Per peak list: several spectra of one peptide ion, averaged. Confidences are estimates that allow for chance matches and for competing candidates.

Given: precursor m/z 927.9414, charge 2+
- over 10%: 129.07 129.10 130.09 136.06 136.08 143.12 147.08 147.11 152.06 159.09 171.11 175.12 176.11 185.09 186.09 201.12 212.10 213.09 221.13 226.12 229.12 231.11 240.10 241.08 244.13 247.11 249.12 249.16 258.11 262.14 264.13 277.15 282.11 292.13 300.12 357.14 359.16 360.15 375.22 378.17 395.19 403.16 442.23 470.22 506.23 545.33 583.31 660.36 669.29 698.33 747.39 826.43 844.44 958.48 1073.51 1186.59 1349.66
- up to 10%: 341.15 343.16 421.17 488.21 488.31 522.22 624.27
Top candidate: FTEQYLDNPSDGILDK
ID confidence: confident
Formula: C82H123N19O30
Calculated mass: 1853.8683 Da
Cleavages seen: 14 of 15
Order taken from the database: F1-T2
Peak assignments:
m/z 147.11: y1
m/z 262.14: y2
m/z 375.22: y3
m/z 488.31: y4
m/z 545.33: y5
m/z 660.36: y6
m/z 747.39: y7
m/z 844.44: y8
m/z 958.48: y9
m/z 1073.51: y10
m/z 1186.59: y11
m/z 1349.66: y12
m/z 249.12: b2
m/z 378.17: b3
m/z 506.23: b4
m/z 669.29: b5
m/z 129.10: y1-H2O
m/z 130.09: y1-NH3
m/z 244.13: y2-H2O
m/z 826.43: y8-H2O
m/z 231.11: b2-H2O
m/z 360.15: b3-H2O
m/z 488.21: b4-H2O
m/z 221.13: a2
m/z 143.12: GI-CO internal
m/z 171.11: GI internal
m/z 185.09: PS internal
m/z 201.12: LD-CO internal
m/z 212.10: NP internal
m/z 229.12: LD internal
m/z 240.10: EQ-H2O internal
m/z 249.16: YL-CO internal
m/z 258.11: EQ internal
m/z 264.13: QY-CO internal
m/z 277.15: YL internal
m/z 282.11: PSD-H2O internal
m/z 292.13: QY internal
m/z 300.12: PSD internal
m/z 341.15: TEQ-H2O internal
m/z 343.16: LDN internal
m/z 357.14: PSDG internal
m/z 359.16: TEQ internal
m/z 403.16: EQY-H2O internal
m/z 421.17: EQY internal
m/z 470.22: PSDGI internal
m/z 522.22: TEQY internal
m/z 583.31: PSDGIL internal
m/z 136.08: imm Y

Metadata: Sample origin: Escherichia coli. Acquired with HCD fragmentation.